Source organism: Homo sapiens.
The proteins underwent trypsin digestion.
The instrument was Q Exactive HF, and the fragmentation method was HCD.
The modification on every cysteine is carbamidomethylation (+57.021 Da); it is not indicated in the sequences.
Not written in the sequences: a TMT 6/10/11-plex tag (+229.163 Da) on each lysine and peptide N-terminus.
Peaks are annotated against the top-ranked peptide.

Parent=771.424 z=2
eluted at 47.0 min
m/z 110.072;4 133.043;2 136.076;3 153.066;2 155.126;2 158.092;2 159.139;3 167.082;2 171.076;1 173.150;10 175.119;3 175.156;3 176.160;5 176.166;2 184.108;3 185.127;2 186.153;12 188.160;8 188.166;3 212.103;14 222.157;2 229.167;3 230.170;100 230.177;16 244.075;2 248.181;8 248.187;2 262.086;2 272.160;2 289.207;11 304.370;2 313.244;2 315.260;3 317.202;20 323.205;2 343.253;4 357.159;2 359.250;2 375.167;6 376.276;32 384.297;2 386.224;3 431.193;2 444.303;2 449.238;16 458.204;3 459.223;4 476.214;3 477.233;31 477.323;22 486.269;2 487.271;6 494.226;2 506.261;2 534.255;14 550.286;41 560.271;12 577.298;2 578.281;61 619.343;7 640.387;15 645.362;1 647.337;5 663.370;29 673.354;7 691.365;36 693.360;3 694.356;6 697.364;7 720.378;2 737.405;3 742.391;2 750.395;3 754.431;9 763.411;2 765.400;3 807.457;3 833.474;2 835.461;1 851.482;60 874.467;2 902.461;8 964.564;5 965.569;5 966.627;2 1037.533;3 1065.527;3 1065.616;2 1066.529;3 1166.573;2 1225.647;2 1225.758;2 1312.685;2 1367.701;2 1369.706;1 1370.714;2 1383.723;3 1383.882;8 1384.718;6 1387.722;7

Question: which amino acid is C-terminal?
K = lysine.

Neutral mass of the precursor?
1540.833 Da, which is the difference m/z − 1.00728 multiplied by 2.

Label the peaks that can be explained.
{"376.276": "y1", "477.323": "y2", "640.387": "y3", "754.431": "y4", "851.482": "y5", "964.564": "y6", "1065.616": "y7", "1225.647": "y8", "317.202": "b1", "477.233": "b2", "578.281": "b3", "691.365": "b4", "902.461": "b6", "1065.527": "b7", "1166.573": "b8", "359.250": "y1-NH3", "737.405": "y4-NH3", "833.474": "y5-H2O", "459.223": "b2-H2O", "560.271": "b3-H2O", "673.354": "b4-H2O", "289.207": "a1", "449.238": "a2", "550.286": "a3", "663.370": "a4", "874.467": "a6", "1037.533": "a7", "184.108": "int(PN-CO)", "212.103": "int(PN)", "244.075": "int(CT-H2O)", "262.086": "int(CT)", "375.167": "int(PNY)", "476.214": "int(PNYT)", "133.043": "imm(C(cam))", "136.076": "imm(Y)", "230.170": "cleaved tag", "965.569": "y6 isotope", "1066.529": "b7 isotope"}

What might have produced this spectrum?
SCTLPNYTK, probability 0.99

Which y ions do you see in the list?
y1, y2, y3, y4, y5, y6, y7 and y8.